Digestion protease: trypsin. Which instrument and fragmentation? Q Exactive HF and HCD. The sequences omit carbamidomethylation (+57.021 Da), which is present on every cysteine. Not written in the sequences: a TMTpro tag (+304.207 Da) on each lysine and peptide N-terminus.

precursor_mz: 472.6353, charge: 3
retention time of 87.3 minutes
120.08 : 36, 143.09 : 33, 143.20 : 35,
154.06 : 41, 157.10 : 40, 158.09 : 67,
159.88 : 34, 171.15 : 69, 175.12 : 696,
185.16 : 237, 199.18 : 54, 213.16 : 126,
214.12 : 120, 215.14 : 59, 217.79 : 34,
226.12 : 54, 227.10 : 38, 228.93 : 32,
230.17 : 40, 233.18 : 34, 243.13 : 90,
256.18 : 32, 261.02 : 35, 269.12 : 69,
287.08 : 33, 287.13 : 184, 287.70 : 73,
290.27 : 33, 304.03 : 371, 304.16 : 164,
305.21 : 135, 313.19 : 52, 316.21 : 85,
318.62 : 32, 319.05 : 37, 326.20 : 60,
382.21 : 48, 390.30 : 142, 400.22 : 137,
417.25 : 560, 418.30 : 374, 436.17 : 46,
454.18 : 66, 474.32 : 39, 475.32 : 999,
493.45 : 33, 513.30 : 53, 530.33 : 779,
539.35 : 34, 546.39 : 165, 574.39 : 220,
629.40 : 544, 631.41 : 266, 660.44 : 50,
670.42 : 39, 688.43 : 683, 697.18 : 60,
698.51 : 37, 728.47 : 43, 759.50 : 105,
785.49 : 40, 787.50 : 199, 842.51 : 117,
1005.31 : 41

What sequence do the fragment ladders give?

The neutral mass calculated from the precursor m/z 472.6353 and charge 3+ is 1414.884 Da.

With water plus a proton (19.018) as the starting point, the y ladder from the C-terminus reads:
y1 175.12: +156.10 = R
y2 304.16: +129.04 = E
y3 417.25: +113.09 = L/I
y4 530.33: +113.08 = L/I
y5 629.40: +99.07 = V
y6 728.47: +99.07 = V
y7 785.49: +57.02 = G
y8 842.51: +57.02 = G
From: last y ion; to: whole peptide (MH+); difference: 573.38 = a gap, perhaps L/I + R, after taking off the terminal +304.21

b series, read from the N-terminus, beginning at a proton (1.007):
b1 418.30: +417.29 = L/I with the terminal +304.21
b2 475.32: +57.02 = G
b3 574.39: +99.07 = V
b4 631.41: +57.02 = G
b5 688.43: +57.02 = G
b6 787.50: +99.07 = V

The spectrum matches LGVGGVVLLER, whose calculated mass is 1414.883 Da. The mass differences alone cannot distinguish L from I.

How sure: 99%
Peak assignments:
  157.10 GV internal
  158.09 y1-17
  175.12 y1
  185.16 VL-28 internal
  213.16 VL internal
  214.12 GVG internal
  215.14 LE-28 internal
  243.13 LE internal
  287.13 y2-17
  304.16 y2
  305.21 cleaved tag
  313.19 VGGV internal
  390.30 a1
  400.22 y3-17
  417.25 y3
  418.30 b1
  475.32 b2
  513.30 y4-17
  530.33 y4
  546.39 a3
  574.39 b3
  629.40 y5
  631.41 b4
  660.44 a5
  670.42 b5-18
  688.43 b5
  728.47 y6
  759.50 a6
  785.49 y7
  787.50 b6
  842.51 y8